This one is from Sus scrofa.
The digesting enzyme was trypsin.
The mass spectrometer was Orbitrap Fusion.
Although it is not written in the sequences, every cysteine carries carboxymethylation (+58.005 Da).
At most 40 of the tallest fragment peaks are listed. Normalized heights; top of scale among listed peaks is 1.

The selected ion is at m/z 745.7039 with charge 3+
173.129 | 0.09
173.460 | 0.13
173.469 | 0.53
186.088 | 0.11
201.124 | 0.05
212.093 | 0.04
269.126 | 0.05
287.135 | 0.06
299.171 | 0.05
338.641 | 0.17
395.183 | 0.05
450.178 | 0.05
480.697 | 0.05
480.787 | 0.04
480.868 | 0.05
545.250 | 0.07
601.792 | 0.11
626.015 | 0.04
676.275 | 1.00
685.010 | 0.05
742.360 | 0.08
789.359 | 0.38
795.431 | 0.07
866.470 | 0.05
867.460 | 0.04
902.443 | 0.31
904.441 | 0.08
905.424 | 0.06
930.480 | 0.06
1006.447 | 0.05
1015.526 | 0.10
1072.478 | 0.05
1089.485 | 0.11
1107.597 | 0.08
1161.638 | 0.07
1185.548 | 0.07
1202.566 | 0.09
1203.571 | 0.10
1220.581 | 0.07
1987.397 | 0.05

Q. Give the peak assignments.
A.
- 186.088: b2
- 299.171: b3
- 338.641: y5^2
- 395.183: y6^2
- 450.178: y3
- 676.275: y5
- 789.359: y6
- 902.443: y7
- 1006.447: b9
- 1015.526: y8
- 1089.485: b10-H2O
- 1202.566: b11-H2O
- 1203.571: b11-H2O isotope
- 1220.581: b11

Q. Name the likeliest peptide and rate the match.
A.
- ANIENTESFTLLIIPECNR (0.99)

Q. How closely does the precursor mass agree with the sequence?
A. The m/z should be 745.7036 in theory, so the error is +0.4 ppm.

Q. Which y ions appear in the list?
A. y3, y5, y6, y7 and y8.